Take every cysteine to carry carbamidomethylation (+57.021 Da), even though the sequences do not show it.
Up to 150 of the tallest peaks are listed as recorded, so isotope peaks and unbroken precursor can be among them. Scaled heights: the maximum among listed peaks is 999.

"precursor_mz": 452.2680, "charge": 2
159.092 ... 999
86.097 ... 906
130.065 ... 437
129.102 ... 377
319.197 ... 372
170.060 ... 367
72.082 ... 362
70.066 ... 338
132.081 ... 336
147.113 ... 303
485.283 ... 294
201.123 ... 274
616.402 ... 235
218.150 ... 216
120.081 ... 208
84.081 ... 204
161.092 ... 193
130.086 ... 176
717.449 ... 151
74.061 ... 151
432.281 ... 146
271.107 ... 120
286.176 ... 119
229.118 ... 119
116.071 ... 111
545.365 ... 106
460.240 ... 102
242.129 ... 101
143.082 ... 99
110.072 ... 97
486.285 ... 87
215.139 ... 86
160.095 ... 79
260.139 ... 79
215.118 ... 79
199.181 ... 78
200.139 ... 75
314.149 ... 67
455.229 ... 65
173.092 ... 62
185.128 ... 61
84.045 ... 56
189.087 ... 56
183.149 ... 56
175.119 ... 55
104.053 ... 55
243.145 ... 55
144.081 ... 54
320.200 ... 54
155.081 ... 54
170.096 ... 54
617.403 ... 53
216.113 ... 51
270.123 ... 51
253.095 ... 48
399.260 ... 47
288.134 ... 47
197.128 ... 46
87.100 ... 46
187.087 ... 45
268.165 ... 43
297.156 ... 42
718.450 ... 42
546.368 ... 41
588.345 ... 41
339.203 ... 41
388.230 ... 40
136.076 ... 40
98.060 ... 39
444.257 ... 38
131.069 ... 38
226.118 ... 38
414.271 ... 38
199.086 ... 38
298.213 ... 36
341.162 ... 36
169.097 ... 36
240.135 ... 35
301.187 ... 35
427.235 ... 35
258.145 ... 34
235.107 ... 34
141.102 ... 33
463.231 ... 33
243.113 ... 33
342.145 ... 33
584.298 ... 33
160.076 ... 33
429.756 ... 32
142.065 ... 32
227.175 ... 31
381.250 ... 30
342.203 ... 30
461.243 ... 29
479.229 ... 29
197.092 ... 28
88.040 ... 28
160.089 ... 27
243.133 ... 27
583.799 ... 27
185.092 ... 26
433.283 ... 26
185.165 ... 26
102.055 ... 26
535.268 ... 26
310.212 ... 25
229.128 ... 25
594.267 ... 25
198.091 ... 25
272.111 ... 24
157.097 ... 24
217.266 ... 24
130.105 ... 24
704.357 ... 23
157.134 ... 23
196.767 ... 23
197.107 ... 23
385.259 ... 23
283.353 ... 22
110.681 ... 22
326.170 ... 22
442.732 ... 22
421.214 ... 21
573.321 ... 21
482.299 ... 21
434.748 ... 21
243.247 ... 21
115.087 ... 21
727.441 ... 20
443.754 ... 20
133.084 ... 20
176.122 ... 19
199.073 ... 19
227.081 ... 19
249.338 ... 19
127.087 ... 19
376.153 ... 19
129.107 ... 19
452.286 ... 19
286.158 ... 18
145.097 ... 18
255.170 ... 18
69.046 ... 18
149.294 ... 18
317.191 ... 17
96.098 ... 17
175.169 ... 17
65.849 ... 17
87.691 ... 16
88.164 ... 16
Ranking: {"WTALITAK": "almost certain"}
Modified residues: none | Chemical formula: C43H70N10O11 | Calculated monoisotopic mass: 902.5226 Da | Precursor mass error: -1.2 ppm | Share of listed intensity explained: 46% | Backbone bonds with an ion: 7 of 7 | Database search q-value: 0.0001 | Protein: Acid ceramidase (asah1b, A0A8C4IHG7) | Protein positions: 61-68 | Order not fixed by the main ion series: none
Fragment ions:
147.113	y1
218.150	y2
319.197	y3
432.281	y4
545.365	y5
616.402	y6
717.449	y7
288.134	b2
129.102	y1-H2O
130.086	y1-NH3
200.139	y2-H2O
201.123	y2-NH3
301.187	y3-H2O
414.271	y4-H2O
270.123	b2-H2O
341.162	b3-H2O
260.139	a2
443.754	precursor-NH3²⁺
268.165	int. TAL-H2O
286.176	int. TAL
298.213	int. ALI
399.260	int. TALI
74.061	immonium T
84.081	immonium K-NH3
86.097	immonium L/I
159.092	immonium W
87.100	immonium L/I isotope
160.095	immonium W isotope
320.200	y3 isotope
433.283	y4 isotope
546.368	y5 isotope
617.403	y6 isotope
718.450	y7 isotope
Probably mixed in: DLLLANKVPAAAR (3+, m/z 451.27): y1 175.119, b2 229.118, y3 317.191, b3 342.203, y4 388.230, y5 485.283

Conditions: Source organism: Dicentrarchus labrax. Sample conditions: material: liver; time: 85 days of feeding. Digestion was done with trypsin. Note that the instrument was Q Exactive.